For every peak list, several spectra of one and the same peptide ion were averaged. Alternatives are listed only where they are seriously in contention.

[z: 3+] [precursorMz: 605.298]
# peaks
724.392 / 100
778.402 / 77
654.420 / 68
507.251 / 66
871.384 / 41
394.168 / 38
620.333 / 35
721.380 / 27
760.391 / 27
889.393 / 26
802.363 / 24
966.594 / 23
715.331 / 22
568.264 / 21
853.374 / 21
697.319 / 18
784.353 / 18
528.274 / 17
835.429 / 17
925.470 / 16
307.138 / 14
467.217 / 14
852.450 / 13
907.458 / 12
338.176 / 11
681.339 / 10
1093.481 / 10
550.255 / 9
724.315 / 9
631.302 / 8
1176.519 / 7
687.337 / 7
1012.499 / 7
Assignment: SLHETFSSFGTILSC(cam)K (near certain, 99%)
Calculated monoisotopic mass: 1812.8716 Da
Bonds covered: 12 of 15
Stretches of unproven order: S1-H3, C15-K16
Peaks accounted for:
mz,ion
307.138,y2
338.176,b3
394.168,y3
467.217,b4
507.251,y4
568.264,b5
620.333,y5
687.337,a6
697.319,b6-H2O
715.331,b6
721.380,y6
760.391,y7-H2O
778.402,y7
784.353,b7-H2O
802.363,b7
871.384,b8-H2O
889.393,b8
907.458,y8-H2O
925.470,y8
1012.499,y9
1093.481,b10
1176.519,b11-H2O

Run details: Sample: Zea mays. The fragmentation method was CID.